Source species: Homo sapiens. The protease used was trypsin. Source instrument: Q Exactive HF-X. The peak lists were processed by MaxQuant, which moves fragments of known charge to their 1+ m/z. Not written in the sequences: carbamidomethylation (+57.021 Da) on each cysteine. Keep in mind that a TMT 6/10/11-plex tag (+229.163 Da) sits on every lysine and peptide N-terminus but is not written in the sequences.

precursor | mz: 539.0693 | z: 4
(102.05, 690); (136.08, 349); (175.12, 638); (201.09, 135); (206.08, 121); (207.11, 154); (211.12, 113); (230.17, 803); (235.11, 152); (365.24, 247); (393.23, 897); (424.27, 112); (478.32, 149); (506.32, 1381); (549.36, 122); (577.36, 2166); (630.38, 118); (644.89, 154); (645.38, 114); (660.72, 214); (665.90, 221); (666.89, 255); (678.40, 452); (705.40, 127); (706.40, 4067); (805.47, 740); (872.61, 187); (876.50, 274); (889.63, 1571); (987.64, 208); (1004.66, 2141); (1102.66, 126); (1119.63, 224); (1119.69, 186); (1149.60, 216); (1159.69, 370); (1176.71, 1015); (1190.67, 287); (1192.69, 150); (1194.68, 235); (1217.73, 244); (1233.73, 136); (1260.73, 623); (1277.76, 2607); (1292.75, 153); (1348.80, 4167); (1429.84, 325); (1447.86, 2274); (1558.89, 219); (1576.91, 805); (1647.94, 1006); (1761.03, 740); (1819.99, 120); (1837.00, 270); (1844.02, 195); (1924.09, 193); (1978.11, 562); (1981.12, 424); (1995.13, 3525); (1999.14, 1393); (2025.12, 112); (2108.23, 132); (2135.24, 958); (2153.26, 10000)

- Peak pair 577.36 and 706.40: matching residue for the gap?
  The separation is 129.04, consistent with glutamate (E) at residue mass 129.04.

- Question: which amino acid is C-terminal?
  That is arginine (R).

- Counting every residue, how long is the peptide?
  The peptide is 13 residues long.

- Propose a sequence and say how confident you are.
  YLAEVATGDDKKR, almost certain, 99%

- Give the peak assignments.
  - imm E, 102.05
- imm Y, 136.08
- y1, 175.12
- int(AE), 201.09
- tag ion, 230.17
- a1, 365.24
- b1, 393.23
- a2, 478.32
- b2, 506.32
- a3, 549.36
- b3, 577.36
- y7-H2O++, 630.38
- y8-H2O++, 665.90
- a4, 678.40
- b4, 706.40
- b5, 805.47
- y3-NH3, 872.61
- b6, 876.50
- y3, 889.63
- y4-NH3, 987.64
- y4, 1004.66
- y5-NH3, 1102.66
- y5, 1119.69
- b9, 1149.60
- y6-NH3, 1159.69
- y6, 1176.71
- y7-NH3, 1260.73
- y7, 1277.76
- y8, 1348.80
- y9-H2O, 1429.84
- y9, 1447.86
- y10-H2O, 1558.89
- y10, 1576.91
- y11, 1647.94
- y12, 1761.03
- parent, 2153.26